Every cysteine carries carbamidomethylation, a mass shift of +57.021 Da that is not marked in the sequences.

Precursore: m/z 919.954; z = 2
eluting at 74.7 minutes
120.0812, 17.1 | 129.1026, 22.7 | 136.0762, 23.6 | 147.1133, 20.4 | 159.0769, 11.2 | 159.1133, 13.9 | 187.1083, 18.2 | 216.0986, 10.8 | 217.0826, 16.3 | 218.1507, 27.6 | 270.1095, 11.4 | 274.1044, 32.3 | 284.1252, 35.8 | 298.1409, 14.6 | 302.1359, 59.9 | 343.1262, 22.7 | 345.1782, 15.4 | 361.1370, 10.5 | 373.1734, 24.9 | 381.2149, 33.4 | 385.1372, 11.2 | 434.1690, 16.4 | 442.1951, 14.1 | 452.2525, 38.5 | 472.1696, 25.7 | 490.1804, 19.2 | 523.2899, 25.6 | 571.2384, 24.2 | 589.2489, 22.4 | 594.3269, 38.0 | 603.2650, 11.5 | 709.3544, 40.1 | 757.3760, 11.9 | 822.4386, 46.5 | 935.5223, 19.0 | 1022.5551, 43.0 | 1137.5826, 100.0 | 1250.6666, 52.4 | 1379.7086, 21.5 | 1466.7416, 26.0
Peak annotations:
- y1, 147.1133
- y2, 218.1507
- y3, 381.2149
- y4, 452.2525
- y5, 523.2899
- y6, 594.3269
- y7, 709.3544
- y8, 822.4386
- y9, 935.5223
- y10, 1022.5551
- y11, 1137.5826
- y12, 1250.6666
- y13, 1379.7086
- y14, 1466.7416
- b2, 187.1083
- b3, 302.1359
- b4, 373.1734
- b6, 589.2489
- y1-H2O, 129.1026
- b3-H2O, 284.1252
- b5-H2O, 442.1951
- b6-H2O, 571.2384
- a2, 159.1133
- a4, 345.1782
- internal-AS, 159.0769
- internal-SE, 217.0826
- internal-SDA, 274.1044
- internal-SDAS, 361.1370
- imm Y, 136.0762
Top hit: VSDASEIDSLLDAAAYAK
Match confidence: 0.99
Close rivals: none
PTMs: none
Monoisotopic mass: 1837.8945 Da
Bonds covered: 16 of 17
Residues whose order the peaks leave open: V1-S2

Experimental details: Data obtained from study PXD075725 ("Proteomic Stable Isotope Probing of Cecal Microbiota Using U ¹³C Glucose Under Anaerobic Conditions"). The sample: organism: mouse cecal microbiota; treatment: 100% U-13C glucose labelling; medium: deoxygenated M9 medium with 0.3 g/L sodium thioglycolate; setting: anaerobic incubation. The proteins had been digested by trypsin. These are HCD spectra acquired on Orbitrap Fusion Lumos.